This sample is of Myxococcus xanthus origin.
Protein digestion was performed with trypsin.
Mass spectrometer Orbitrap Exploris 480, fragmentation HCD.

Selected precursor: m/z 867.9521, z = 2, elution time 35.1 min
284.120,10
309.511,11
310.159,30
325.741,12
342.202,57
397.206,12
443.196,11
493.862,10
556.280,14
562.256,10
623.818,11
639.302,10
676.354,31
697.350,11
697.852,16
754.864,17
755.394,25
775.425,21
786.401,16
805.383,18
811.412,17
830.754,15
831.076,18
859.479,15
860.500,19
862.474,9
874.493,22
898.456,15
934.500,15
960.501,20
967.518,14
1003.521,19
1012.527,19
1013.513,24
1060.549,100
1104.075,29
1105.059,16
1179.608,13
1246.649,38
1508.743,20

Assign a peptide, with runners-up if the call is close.
ILDFWGEVVQMNRK [near certain, 99%]

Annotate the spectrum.
342.202 is b3, 623.818 is y10^2+, 676.354 is y5, 697.350 is y11^2+, 697.852 is y11^2+ 13C, 754.864 is y12^2+, 775.425 is y6, 786.401 is b13-NH3^2+, 811.412 is y13^2+, 874.493 is y7, 960.501 is b8, 1003.521 is y8, 1060.549 is y9, 1246.649 is y10, 1508.743 is y12

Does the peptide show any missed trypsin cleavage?
1 (after R13).

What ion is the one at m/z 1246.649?
That peak, m/z 1246.649, is y10: the last 10 residues (WGEVVQMNRK), charge 1+.

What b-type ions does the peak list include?
b3 and b8.

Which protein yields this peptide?
Patatin (BHS09_21190, A0AAE6G1R2), residues 74 to 87 (other genes whose proteins hold it: 1).